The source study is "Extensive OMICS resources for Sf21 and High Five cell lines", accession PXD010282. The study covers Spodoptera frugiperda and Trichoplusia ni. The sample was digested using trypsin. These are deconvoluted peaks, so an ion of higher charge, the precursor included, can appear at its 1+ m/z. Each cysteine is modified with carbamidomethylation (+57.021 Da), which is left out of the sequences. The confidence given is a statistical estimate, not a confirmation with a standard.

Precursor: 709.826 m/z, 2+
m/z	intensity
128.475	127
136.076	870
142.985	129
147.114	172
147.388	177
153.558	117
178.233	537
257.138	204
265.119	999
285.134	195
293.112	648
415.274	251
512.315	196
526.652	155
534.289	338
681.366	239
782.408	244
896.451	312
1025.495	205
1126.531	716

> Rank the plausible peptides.
1) YETENTFSSNVK	near certain, 99%

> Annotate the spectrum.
{"imm(Y)": 136.076, "y1+": 147.114, "a2+": 265.119, "b2+": 293.112, "y5+": 534.289, "y6+": 681.366, "y7+": 782.408, "y8+": 896.451, "y9+": 1025.495, "y10+": 1126.531}

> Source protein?
Nibrin (LOC113492170, A0A7E5VAK5, Trichoplusia ni), residues 591 to 602.

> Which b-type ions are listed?
b2.